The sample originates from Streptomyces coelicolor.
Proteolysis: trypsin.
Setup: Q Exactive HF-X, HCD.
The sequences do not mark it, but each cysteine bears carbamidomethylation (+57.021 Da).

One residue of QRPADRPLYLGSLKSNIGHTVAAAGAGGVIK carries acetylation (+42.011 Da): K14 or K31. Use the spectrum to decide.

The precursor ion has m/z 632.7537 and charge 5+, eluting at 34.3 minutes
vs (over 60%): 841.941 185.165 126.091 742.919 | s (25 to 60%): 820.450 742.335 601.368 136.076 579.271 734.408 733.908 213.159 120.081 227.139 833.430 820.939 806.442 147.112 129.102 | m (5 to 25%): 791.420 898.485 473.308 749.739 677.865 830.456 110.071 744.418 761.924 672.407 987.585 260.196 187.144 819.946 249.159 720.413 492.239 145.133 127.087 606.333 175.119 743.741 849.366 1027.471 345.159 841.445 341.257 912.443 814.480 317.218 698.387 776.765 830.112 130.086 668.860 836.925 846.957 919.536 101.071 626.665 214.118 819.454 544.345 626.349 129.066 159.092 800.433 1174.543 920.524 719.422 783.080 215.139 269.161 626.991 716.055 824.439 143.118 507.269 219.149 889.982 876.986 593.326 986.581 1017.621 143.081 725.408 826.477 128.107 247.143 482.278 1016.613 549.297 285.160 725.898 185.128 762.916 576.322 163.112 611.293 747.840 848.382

K14, not K31, is consistent with y1 at 147.112, y7 at 601.368 and b22^3+ at 806.442. Localized to K14: QRPADRPLYLGSLK[Acetyl]SNIGHTVAAAGAGGVIK.

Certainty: high
Peak assignments: 101.071 = a1, 110.071 = H immonium, 126.091 = K(ac)-NH3 immonium, 129.102 = y1-H2O, 130.086 = y1-NH3, 136.076 = Y immonium, 143.118 = K(ac) immonium, 147.112 = y1, 214.118 = internal AAA, 260.196 = y2, 341.257 = y3-H2O, 473.308 = y5, 544.345 = y6, 549.297 = b9^2+, 601.368 = y7, 668.860 = b12-H2O^2+, 672.407 = y8, 677.865 = b12^2+, 716.055 = b19^3+, 725.408 = b13-H2O^2+, 725.898 = b13-NH3^2+, 734.408 = b13^2+, 749.739 = b20^3+, 761.924 = y17^2+, 806.442 = b22^3+, 814.480 = y10, 819.454 = b14^2+, 830.112 = b23^3+